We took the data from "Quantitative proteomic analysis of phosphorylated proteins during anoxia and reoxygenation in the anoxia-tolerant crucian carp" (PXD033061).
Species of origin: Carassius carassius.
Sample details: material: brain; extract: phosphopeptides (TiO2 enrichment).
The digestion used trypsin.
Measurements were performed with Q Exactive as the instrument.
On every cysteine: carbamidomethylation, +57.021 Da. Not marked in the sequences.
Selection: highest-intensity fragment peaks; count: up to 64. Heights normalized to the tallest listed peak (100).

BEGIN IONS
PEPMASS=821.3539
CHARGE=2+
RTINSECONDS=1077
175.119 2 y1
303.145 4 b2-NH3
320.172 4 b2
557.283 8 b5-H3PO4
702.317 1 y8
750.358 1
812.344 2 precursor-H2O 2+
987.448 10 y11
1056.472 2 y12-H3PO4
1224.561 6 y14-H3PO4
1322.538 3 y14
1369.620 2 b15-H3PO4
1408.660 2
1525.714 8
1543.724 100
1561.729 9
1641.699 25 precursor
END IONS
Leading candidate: YRPAS(ph)PTSGGPGGSDR
Conf.: strong
Modifications: phosphorylation on S5; Monoisotopic mass: 1640.6944 Da; Error: -0.7 ppm; Bonds covered: 4 of 15; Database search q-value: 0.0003; Neutral mass: 1640.693 Da; Order taken from the database: Y1-R2, P3-S5, P6-S8, G9-D15